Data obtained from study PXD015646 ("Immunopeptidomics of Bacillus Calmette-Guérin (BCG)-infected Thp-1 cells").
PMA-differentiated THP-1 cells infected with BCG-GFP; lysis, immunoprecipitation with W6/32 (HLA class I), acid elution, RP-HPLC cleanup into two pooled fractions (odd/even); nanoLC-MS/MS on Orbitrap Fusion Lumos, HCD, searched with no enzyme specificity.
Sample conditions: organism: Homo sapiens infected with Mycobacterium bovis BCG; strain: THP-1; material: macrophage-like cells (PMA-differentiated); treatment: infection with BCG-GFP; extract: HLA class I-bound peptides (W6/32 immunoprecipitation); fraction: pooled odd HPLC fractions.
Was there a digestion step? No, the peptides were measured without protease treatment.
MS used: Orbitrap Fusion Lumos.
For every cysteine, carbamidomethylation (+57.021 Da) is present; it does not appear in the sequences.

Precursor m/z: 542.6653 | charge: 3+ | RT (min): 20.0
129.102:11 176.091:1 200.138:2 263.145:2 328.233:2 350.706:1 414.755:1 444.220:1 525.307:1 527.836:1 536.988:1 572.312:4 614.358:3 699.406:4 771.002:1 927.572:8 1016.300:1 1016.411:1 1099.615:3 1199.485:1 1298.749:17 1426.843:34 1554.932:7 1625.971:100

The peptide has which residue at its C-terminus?
D, that is, aspartate.

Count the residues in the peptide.
Its length is 15 residues.

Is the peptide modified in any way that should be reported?
Nope.

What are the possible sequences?
AKKAKGDVKKKGRPD, probability 0.99

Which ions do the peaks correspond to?
200.138 b2+, 328.233 b3+, 350.706 y6++, 414.755 y7++, 444.220 y4+, 527.836 b10++, 536.988 p-NH3+++, 572.312 y5+, 614.358 y11++, 699.406 b7+, 927.572 y8+, 1099.615 y10+, 1298.749 y12+, 1426.843 y13+, 1554.932 y14+, 1625.971 p+

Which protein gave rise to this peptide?
RRP12-like protein (RRP12, Q5JTH9, Homo sapiens), residues 1235 to 1249.

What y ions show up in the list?
y4, y5, y6, y7, y8, y10, y11, y12, y13 and y14.

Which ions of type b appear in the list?
b2, b3, b7 and b10.

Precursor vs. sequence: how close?
The theoretical value, m/z 542.6652, yields a relative error of +0.2 ppm.